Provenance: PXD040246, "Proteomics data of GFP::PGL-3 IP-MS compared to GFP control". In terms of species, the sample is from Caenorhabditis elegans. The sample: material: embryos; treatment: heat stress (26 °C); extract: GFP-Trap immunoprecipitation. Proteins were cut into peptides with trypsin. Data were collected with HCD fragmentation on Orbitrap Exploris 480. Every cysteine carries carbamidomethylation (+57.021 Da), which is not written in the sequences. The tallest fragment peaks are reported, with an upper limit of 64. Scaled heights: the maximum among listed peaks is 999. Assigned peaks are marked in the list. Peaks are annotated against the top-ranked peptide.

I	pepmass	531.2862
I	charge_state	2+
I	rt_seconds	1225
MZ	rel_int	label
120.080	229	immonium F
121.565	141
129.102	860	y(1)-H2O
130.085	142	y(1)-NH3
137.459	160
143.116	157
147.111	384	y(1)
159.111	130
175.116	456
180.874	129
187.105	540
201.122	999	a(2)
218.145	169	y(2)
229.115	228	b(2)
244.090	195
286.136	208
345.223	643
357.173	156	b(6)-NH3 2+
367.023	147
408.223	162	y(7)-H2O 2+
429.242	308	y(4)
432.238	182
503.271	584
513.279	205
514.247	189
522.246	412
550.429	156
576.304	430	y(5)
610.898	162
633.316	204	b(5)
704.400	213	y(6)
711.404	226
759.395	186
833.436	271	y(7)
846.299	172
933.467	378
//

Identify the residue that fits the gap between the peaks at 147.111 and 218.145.
The gap amounts to 71.034; the matching residue is alanine (A) at residue mass 71.037.

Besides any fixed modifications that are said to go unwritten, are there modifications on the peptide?
No modification to report.

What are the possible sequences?
DLEKFPNAK
Estimated probability: 99%

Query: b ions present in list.
b2 and b5.

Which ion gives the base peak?
The signal at m/z 201.122 corresponds to a(2), namely the first 2 residues (DL), charge 1+, minus CO.

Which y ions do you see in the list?
y1, y2, y4, y5, y6 and y7.